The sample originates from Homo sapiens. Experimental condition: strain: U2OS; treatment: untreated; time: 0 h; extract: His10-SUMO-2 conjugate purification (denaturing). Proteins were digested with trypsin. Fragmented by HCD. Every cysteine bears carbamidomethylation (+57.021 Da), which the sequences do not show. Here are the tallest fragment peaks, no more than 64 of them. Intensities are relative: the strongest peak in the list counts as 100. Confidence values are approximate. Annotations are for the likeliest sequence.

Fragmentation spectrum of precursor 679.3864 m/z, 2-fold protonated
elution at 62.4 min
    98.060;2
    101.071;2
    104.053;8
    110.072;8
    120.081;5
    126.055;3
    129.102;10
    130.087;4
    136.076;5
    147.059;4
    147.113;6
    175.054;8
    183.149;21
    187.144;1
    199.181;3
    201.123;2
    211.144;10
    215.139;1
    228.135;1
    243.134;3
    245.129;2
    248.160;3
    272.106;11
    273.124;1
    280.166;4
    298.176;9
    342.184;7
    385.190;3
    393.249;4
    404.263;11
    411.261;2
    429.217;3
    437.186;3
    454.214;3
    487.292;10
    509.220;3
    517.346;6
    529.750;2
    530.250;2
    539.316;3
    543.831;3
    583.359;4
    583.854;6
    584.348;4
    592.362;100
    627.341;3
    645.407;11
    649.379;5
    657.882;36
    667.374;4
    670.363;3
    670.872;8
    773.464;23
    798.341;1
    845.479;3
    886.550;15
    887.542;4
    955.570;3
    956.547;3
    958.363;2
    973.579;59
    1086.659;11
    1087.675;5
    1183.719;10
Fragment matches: imm Q (101.07) | imm M (104.05) | y1-H2O (129.10) | y1-NH3 (130.09) | a1 (147.06) | y1 (147.11) | b1 (175.05) | internal PI-CO (183.15) | internal IS (201.12) | internal PI (211.14) | y2 (248.16) | b2 (272.11) | internal PIS-H2O (280.17) | internal PIS (298.18) | b3 (385.19) | y3 (404.26) | internal PISL (411.26) | b4-H2O (454.21) | y8++ (487.29) | y4 (517.35) | internal PISLQ (539.32) | y9++ (543.83) | y10-H2O++ (583.36) | y10-NH3++ (583.85) | y10++ (592.36) | y5 (645.41) | internal PISLQQ (667.37) | parent-NH3++ (670.87) | y6 (773.46) | y7 (886.55) | y8-H2O (955.57) | y8-NH3 (956.55) | y8 (973.58) | y9 (1086.66) | y10 (1183.72)
First choice: (+43.01)-MPISLQQIRTK
Estimated probability: 99%
Modified residues: carbamylation on the N-terminus
Chemical formula: C58H104N18O17S
Bond coverage: 10 of 10
From protein: Protein polybromo-1 (PBRM1, Q86U86)
Location: 426-436
Neutral mass: 1356.758 Da
Order taken from the database: none